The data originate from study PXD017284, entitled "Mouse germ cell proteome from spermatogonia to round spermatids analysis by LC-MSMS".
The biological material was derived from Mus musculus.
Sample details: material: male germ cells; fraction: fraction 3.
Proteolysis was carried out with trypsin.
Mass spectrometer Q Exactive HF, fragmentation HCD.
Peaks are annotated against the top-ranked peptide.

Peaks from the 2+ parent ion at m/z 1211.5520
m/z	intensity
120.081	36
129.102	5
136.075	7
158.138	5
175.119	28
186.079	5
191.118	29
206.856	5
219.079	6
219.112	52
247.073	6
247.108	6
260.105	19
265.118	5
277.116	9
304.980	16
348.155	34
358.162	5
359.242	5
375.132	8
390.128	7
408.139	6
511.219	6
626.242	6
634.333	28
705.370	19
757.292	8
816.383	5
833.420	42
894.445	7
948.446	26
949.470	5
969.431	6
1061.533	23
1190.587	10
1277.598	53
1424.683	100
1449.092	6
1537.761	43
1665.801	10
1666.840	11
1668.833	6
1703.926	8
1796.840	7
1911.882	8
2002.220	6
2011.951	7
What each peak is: y1 = 175.119, y3 = 359.242, y6 = 634.333, y7 = 705.370, y8 = 833.420, y9 = 948.446, y10 = 1061.533, y11 = 1190.587, y12 = 1277.598, y13 = 1424.683, y14 = 1537.761, y15 = 1665.801, y16 = 1796.840, y17 = 1911.882, b2 = 219.112, b3 = 348.155, b4 = 511.219, b5 = 626.242, b6 = 757.292, a2 = 191.118, int(SM) = 219.079, int(N(deam)M) = 247.073, int(MQ) = 260.105, int(FE) = 277.116, int(ELD) = 358.162, int(N(deam)MQ) = 375.132, int(EYN(deam)-H2O) = 390.128, int(EYN(deam)) = 408.139, imm. F = 120.081, imm. Y = 136.075
First choice: AFEYN(deam)MQIFSELDQAGSMLAR
Est. probability: 99%
Modifications: deamidation on N5; Formula: C106H160N26O35S2; Calculated mass: 2421.0981 Da; Mass error: -3.6 ppm; Backbone bonds with an ion: 16 of 20; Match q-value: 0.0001; Protein: Heme oxygenase 2 (Hmox2, O70252); Residues: 225-245; Taxon: Mus musculus; Observed mass: 2421.089 Da